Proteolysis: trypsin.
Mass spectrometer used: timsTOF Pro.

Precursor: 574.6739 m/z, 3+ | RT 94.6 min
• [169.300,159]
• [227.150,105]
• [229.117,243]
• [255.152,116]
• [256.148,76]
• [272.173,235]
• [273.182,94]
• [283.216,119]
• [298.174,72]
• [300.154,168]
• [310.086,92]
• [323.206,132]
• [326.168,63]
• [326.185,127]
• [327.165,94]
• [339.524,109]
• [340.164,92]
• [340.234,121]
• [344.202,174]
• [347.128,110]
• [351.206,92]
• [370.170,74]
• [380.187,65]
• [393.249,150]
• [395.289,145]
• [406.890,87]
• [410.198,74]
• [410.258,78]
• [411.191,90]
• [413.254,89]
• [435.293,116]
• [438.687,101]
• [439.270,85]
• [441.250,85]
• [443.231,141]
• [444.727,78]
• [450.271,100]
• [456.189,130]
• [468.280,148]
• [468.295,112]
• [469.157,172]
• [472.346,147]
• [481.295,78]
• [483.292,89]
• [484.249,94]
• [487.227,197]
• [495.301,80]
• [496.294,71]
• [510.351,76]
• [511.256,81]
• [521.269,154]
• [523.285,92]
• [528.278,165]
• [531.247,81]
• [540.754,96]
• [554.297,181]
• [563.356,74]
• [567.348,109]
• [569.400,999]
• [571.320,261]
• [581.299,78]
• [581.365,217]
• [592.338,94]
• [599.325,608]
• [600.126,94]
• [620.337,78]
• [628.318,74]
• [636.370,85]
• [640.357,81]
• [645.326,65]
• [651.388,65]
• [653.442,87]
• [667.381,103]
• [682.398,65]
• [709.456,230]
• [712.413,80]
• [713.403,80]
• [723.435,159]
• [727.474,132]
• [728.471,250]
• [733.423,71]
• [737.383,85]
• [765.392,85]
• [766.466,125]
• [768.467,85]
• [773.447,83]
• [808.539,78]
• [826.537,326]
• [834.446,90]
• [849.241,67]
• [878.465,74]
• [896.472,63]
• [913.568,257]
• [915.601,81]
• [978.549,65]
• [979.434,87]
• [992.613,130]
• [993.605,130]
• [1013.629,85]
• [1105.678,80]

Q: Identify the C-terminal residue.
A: Lysine (K)

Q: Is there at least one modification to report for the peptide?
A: No, none to report.

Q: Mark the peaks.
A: 472.346 = y4, 569.400 = y5 +P, 727.474 = y7 +GT, 826.537 = y8 +V, 913.568 = y9 +S, 768.467 = y15++, 413.254 = b3 +WLL, 528.278 = b4 +D, 599.325 = b5 +A, 712.413 = b6 +L, 896.472 = b8 +PS, 709.456 = y7-H2O, 808.539 = y8-H2O, 992.613 = y10-H2O, 993.605 = y10-NH3, 1105.678 = y11-H2O, 581.299 = b5-H2O, 878.465 = b8-H2O, 272.173 = a2, 571.320 = a5, 298.174 = int. LPS, 300.154 = int. LDA

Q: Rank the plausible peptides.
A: WLLDALPSVGTPVIIK (99%)

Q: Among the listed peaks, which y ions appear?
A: y4, y5, y7, y8, y9 and y15.

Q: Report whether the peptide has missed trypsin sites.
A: None present.

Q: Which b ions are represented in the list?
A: b3, b4, b5, b6 and b8.